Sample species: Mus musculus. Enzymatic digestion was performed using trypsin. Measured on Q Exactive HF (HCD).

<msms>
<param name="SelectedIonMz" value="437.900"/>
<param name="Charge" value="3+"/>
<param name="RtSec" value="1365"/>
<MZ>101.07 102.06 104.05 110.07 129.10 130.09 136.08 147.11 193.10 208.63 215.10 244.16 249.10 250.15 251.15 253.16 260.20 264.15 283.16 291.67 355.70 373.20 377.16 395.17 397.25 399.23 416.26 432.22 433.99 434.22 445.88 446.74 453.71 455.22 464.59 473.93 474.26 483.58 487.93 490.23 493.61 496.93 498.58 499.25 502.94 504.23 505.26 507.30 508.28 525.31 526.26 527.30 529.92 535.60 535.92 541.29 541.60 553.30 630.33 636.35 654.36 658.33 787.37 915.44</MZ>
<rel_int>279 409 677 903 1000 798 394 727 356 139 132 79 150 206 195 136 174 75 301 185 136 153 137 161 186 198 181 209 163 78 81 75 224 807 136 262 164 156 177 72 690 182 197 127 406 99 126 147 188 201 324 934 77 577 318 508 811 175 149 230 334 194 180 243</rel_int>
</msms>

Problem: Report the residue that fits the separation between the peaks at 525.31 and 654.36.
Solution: That is a gap of 129.05, so it matches glutamate (E) (residue mass 129.04).

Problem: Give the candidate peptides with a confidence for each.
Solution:
#1 LREQMEQHLK: 99%

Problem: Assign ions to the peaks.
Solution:
| m/z | ion |
|---|---|
| 101.07 | imm(Q) |
| 102.06 | imm(E) |
| 104.05 | imm(M) |
| 110.07 | imm(H) |
| 129.10 | y1-H2O |
| 130.09 | y1-NH3 |
| 147.11 | y1 |
| 253.16 | b2-NH3 |
| 260.20 | y2 |
| 264.15 | b4++ |
| 377.16 | internal-EQH-H2O |
| 395.17 | internal-EQH |
| 397.25 | y3 |
| 399.23 | b3 |
| 432.22 | precursor-NH3+++ |
| 507.30 | y4-H2O |
| 508.28 | y4-NH3 |
| 525.31 | y4 |
| 527.30 | b4 |
| 630.33 | a5 |
| 636.35 | y5-H2O |
| 654.36 | y5 |
| 658.33 | b5 |
| 787.37 | b6 |
| 915.44 | b7 |

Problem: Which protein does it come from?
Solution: Medium-chain acyl-CoA ligase ACSF2, mitochondrial (Acsf2, Q8VCW8), residues 605 to 614.

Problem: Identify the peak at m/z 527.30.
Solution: At m/z 527.30: b4, corresponding to the first 4 residues (LREQ), charge 1+.